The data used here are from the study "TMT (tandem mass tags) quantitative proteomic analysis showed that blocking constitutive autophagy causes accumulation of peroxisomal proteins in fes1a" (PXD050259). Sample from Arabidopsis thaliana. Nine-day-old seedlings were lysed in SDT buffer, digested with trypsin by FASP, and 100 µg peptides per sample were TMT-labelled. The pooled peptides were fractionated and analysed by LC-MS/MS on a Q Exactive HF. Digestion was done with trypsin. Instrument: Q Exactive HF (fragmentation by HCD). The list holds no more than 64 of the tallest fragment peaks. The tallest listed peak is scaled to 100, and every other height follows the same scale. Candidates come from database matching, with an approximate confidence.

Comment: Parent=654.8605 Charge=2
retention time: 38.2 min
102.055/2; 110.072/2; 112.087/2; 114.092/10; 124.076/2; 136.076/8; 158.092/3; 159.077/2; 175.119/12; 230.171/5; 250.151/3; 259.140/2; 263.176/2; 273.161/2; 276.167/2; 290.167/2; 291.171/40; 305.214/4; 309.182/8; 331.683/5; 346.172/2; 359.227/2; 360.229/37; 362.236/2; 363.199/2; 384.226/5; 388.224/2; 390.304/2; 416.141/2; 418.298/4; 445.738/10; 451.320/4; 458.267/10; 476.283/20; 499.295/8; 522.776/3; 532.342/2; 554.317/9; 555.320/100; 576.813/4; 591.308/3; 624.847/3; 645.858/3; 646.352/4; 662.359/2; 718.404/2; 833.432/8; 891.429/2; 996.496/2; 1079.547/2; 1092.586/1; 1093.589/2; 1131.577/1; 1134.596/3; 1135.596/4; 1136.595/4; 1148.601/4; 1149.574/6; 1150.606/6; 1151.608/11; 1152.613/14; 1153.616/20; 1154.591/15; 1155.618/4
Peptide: [TMTpro]-LNGEDISTR (prob. 0.99)
Molecular formula: C48[13C]7H94N14[15N]2O20
Mass error: +4.5 ppm
Cleavages seen: 7 of 8
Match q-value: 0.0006
Annotation:
175.119: y1
276.167: y2
363.199: y3
476.283: y4
591.308: y5
418.298: b1
532.342: b2
718.404: b4
833.432: b5
1134.596: b8
158.092: y1-NH3
259.140: y2-NH3
346.172: y3-NH3
458.267: y4-H2O
390.304: a1
645.858: precursor-H2O++
102.055: imm. E
112.087: imm. R-NH3
305.214: tag ion
1135.596: b8 M+1
1136.595: b8 M+2